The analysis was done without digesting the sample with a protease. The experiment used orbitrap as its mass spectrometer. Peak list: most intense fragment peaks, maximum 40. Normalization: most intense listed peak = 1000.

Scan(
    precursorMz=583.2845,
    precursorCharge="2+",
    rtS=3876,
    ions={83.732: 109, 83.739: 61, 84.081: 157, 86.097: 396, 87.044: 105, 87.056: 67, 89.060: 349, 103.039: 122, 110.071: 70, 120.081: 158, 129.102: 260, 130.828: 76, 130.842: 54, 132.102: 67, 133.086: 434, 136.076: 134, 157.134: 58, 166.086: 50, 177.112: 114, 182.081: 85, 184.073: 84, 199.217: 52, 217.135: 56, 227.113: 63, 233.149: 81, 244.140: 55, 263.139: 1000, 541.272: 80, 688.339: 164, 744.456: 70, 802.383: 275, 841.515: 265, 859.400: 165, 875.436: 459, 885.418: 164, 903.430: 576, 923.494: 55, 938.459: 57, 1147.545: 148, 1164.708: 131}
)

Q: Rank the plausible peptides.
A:
  SRPEAFNTPF: very strong

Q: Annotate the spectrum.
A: 263.139 -> y2 | 903.430 -> b8 | 875.436 -> a8 | 802.383 -> b7 | 885.418 -> b8-H2O | 688.339 -> b6 | 120.081 -> imm F | 541.272 -> b5 | 87.056 -> imm N | 227.113 -> b2-NH3 | 244.140 -> b2 | 166.086 -> y1

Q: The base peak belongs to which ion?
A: m/z 263.139 represents y2, namely the last 2 residues (PF), charge 1+.